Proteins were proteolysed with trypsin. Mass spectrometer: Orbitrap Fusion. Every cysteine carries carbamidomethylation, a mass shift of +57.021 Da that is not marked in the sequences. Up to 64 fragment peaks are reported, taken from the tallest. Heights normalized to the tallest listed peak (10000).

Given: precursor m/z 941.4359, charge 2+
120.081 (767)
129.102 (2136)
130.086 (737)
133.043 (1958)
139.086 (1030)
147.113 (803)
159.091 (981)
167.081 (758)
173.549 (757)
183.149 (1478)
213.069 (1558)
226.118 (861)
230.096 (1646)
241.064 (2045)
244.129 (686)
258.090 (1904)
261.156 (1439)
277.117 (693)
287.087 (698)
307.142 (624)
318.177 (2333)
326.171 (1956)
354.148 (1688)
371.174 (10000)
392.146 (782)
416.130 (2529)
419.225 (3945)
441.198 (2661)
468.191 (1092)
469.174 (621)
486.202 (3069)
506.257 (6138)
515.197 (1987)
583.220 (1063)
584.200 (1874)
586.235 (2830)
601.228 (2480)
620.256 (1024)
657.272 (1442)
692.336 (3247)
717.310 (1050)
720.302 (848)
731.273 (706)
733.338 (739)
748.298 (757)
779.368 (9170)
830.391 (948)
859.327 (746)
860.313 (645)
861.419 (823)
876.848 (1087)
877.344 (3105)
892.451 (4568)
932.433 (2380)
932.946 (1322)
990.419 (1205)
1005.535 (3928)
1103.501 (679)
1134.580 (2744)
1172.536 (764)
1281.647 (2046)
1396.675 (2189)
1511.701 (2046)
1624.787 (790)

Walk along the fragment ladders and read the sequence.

The precursor at m/z 941.4359 with charge 2+ has a neutral mass of 1880.857 Da.

For the y series, read from the C-terminus and start from water plus a proton (19.018):
y1 147.113: +128.095 = K
y2 261.156: +114.043 = N
y3 318.177: +57.021 = G
y4 419.225: +101.048 = T
y5 506.257: +87.032 = S
y6 692.336: +186.079 = W
y7 779.368: +87.032 = S
y8 892.451: +113.083 = L/I
y9 1005.535: +113.084 = L/I
y10 1134.580: +129.045 = E
y11 1281.647: +147.067 = F
y12 1396.675: +115.028 = D
y13 1511.701: +115.026 = D
y14 1624.787: +113.086 = L/I
Between the last y ion and the whole peptide (MH+): 257.08 = a gap consistent with C(+57.02) + P

b ions: N-terminus first, starting mass one proton (1.007):
b2 258.090: +257.083 = a gap consistent with C(+57.02) + P, or E + Q
b3 371.174: +113.084 = L/I
b4 486.202: +115.028 = D
b5 601.228: +115.026 = D
b6 748.298: +147.070 = F
b7 877.344: +129.046 = E
b8 990.419: +113.075 = L/I
b9 1103.501: +113.082 = L/I

Sequence with mass gaps: {257.083}LDDFELLSWSTGNK. L stands for leucine or isoleucine, which have the same mass.

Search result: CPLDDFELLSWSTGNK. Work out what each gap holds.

C[Carbamidomethyl]P accounts for the 257.083 gap (calc. 257.083).
Its calculated mass is 1880.861 Da, and the precursor gives 1880.857.

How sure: 0.99
Ion assignments:
imm(F) 120.081
y(1)-H2O 129.102
y(1)-NH3 130.086
a(1) 133.043
y(1) 147.113
imm(W) 159.091
a(2) 230.096
y(2)-NH3 244.129
b(2) 258.090
y(2) 261.156
internal-FE 277.117
y(3) 318.177
internal-PLD 326.171
b(3) 371.174
internal-DFE 392.146
y(4) 419.225
internal-PLDD 441.198
b(4)-H2O 468.191
b(4) 486.202
y(5) 506.257
b(5)-H2O 583.220
b(5) 601.228
y(6) 692.336
internal-PLDDFE 717.310
a(6) 720.302
b(6) 748.298
y(7) 779.368
b(7)-H2O 859.327
y(15)++ 861.419
b(7) 877.344
y(8) 892.451
parent-H2O++ 932.433
b(8) 990.419
y(9) 1005.535
b(9) 1103.501
y(10) 1134.580
b(10)-H2O 1172.536
y(11) 1281.647
y(12) 1396.675
y(13) 1511.701
y(14) 1624.787